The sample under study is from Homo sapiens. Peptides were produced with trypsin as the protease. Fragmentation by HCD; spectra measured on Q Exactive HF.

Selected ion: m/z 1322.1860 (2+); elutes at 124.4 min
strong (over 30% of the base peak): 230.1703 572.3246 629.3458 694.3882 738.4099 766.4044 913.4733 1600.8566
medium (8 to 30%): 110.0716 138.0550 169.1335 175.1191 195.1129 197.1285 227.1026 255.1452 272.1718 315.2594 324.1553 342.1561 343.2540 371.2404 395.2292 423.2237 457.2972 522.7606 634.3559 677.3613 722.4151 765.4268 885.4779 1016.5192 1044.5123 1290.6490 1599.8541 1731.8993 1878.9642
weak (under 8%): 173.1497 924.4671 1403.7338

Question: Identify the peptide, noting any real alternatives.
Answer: [TMT6plex]-LNDGHFMPVLGFGTYAPPEVPR, 99%

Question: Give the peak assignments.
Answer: 110.07 [Imm-H] | 169.13 [internal PV-CO] | 175.12 [y1] | 195.11 [internal PP] | 197.13 [internal PV] | 227.10 [internal PE] | 230.17 [cleaved tag] | 255.15 [y2-NH3] | 272.17 [y2] | 315.26 [a1] | 324.16 [internal PPE] | 342.16 [internal GHF] | 343.25 [b1] | 371.24 [y3] | 423.22 [internal PPEV] | 457.30 [b2] | 572.32 [b3] | 629.35 [b4] | 677.36 [y6-NH3] | 694.39 [y6] | 738.41 [a5] | 765.43 [y7] | 766.40 [b5] | 885.48 [a6] | 913.47 [b6] | 1016.52 [a7] | 1044.51 [b7] | 1290.65 [y12] | 1403.73 [y13] | 1599.85 [y15] | 1600.86 [y15 isotope]

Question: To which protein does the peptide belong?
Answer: Aldo-keto reductase family 1 member C3 (AKR1C3, P42330), residues 10 to 31 (shared; other genes: 1).

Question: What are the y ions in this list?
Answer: y1, y2, y3, y6, y7, y12, y13 and y15.

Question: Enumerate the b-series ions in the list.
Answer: b1, b2, b3, b4, b5, b6 and b7.